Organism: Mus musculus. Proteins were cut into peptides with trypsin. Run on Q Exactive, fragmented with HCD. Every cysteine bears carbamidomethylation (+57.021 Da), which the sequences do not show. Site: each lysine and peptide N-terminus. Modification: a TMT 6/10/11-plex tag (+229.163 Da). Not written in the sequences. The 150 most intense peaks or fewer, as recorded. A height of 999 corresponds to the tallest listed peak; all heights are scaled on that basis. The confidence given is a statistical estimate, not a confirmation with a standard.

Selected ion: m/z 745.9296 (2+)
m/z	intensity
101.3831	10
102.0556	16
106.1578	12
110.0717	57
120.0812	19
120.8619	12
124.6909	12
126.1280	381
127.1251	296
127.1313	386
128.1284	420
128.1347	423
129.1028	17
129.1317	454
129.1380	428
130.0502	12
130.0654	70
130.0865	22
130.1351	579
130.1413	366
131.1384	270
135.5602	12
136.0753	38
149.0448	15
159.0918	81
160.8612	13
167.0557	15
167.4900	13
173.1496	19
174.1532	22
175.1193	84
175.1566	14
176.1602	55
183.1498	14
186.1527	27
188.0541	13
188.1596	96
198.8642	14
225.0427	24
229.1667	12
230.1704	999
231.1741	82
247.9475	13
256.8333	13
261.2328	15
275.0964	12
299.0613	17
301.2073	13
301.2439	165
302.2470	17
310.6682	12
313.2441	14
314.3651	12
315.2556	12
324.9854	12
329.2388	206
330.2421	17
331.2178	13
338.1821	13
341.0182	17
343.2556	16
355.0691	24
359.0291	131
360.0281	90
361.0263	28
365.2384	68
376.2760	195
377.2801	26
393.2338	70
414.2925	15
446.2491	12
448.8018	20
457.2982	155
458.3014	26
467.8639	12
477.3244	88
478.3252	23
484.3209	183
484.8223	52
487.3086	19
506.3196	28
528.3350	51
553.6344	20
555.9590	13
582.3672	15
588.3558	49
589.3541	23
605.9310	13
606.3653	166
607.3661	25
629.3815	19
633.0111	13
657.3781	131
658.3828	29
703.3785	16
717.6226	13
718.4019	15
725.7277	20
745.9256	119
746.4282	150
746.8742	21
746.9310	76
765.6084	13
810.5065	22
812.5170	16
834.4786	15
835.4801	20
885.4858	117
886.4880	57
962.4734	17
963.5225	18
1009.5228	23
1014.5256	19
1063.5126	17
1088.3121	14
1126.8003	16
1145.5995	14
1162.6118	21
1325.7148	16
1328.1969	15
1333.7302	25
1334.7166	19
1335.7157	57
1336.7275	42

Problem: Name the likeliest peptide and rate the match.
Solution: VQAELDETK
Confidence: confident
Other contenders: none close

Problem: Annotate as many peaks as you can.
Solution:
immonium E: 102.0556
reporter ion: 126.1280
reporter ion: 127.1251
reporter ion: 127.1313
reporter ion: 128.1284
reporter ion: 128.1347
reporter ion: 129.1317
reporter ion: 129.1380
reporter ion: 130.1351
reporter ion: 130.1413
reporter ion: 131.1384
cleaved tag: 230.1704
cleaved tag iso1: 231.1741
a_1: 301.2439
a_1 iso1: 302.2470
b_1: 329.2388
b_1 iso1: 330.2421
y_1: 376.2760
y_1 iso1: 377.2801
b_2: 457.2982
b_2 iso1: 458.3014
y_2: 477.3244
y_2 iso1: 478.3252
b_3: 528.3350
y_3-H2O: 588.3558
y_3-H2O iso1: 589.3541
y_3: 606.3653
y_3 iso1: 607.3661
a_4: 629.3815
b_4: 657.3781
b_4 iso1: 658.3828
y_4-H2O: 703.3785
parent++: 745.9256
parent++ iso1: 746.4282
parent++ iso2: 746.9310
y_5: 834.4786
b_6: 885.4858
b_6 iso1: 886.4880
y_6: 963.5225
b_7: 1014.5256
y_8-NH3: 1145.5995
y_8: 1162.6118

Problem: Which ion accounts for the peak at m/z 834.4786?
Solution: At m/z 834.4786: y_5, corresponding to the last 5 residues (LDETK), charge 1+.